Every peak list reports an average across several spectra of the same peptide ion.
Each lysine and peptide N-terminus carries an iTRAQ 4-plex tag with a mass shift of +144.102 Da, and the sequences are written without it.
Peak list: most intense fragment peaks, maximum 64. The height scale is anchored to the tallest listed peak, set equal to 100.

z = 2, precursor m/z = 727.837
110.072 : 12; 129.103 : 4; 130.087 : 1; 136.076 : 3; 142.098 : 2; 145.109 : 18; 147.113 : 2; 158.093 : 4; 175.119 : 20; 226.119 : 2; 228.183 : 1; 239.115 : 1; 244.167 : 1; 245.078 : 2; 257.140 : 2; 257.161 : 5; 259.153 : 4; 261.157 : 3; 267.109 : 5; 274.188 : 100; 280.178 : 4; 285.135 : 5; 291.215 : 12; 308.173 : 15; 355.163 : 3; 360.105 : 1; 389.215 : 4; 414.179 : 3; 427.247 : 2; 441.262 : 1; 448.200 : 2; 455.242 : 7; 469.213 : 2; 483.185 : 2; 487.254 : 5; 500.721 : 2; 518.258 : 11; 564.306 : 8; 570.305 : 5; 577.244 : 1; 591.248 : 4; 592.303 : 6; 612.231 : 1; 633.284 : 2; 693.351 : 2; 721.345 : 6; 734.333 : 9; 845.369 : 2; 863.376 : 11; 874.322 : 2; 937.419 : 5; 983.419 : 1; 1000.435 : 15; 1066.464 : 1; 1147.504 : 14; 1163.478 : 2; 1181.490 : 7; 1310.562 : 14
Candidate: YFHETDEDVR, probability 0.99
Modified residues: only the fixed ones
Molecular formula: C61[13C]3H91N16[15N]O22
Theoretical neutral mass: 1453.6596 Da
Explained intensity: 83%
Bonds covered: 9 of 9
Protein: Triosephosphate isomerase (TPI, Q7KQM0)
Protein positions: 101-110
Taxon: Plasmodium falciparum
Order not shown by the fragments: none
Assignments: 110.07 is imm H, 136.08 is imm Y, 145.11 is intact tag, 158.09 is y1-17, 175.12 is y1, 239.12 is int(HE-28), 245.08 is int(DE), 257.14 is int(FH-28), 257.16 is y2-17, 267.11 is int(HE), 274.19 is y2, 280.18 is a1, 285.14 is int(FH), 308.17 is b1, 360.11 is int(DED), 389.22 is y3, 414.18 is int(FHE), 427.25 is a2, 455.24 is b2, 469.21 is b6(2+), 483.19 is int(HETD), 500.72 is y8(2+), 518.26 is y4, 564.31 is a3, 591.25 is b8(2+), 592.30 is b3, 633.28 is y5, 693.35 is a4, 721.35 is b4, 734.33 is y6, 845.37 is y7-18, 863.38 is y7, 937.42 is b6, 1000.44 is y8, 1066.46 is b7, 1147.50 is y9, 1163.48 is b8-18, 1181.49 is b8

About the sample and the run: The sample derives from Plasmodium falciparum. Which fragmentation method? HCD.